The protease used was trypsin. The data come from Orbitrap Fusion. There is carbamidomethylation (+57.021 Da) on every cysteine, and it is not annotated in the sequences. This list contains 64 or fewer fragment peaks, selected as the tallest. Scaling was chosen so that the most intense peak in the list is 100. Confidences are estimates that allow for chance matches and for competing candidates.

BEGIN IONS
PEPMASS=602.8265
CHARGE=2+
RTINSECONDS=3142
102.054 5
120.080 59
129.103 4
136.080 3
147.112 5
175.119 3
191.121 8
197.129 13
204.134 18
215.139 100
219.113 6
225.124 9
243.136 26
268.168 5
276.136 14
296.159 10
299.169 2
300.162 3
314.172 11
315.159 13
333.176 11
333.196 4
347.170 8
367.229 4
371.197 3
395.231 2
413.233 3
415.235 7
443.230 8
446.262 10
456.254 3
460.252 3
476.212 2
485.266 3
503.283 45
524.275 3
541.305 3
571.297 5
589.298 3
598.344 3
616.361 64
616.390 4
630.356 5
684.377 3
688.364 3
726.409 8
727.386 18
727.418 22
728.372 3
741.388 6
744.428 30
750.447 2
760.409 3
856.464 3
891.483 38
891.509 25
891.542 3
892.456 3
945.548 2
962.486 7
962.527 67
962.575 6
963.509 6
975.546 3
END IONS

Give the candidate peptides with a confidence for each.
* ELAFQLGLEGK - 99%

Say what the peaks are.
a2 at 215.14; y9 at 962.53; y6 at 616.36; imm(F) at 120.08; y5 at 503.28; y8 at 891.48; y7 at 744.43; b2 at 243.14; y7-NH3 at 727.39; y2 at 204.13; internal FQ at 276.14; y3 at 333.18; b3 at 314.17; b3-H2O at 296.16; y4 at 446.26; b2-H2O at 225.12; b4-H2O at 443.23; internal AFQ at 347.17; y7-H2O at 726.41; b7-H2O at 741.39; internal AF at 219.11; a1 at 102.05; b5-H2O at 571.30; y1 at 147.11; y1-H2O at 129.10; b5 at 589.30; internal LAFQ at 460.25; b6-H2O at 684.38; y5-H2O at 485.27; internal QLG at 299.17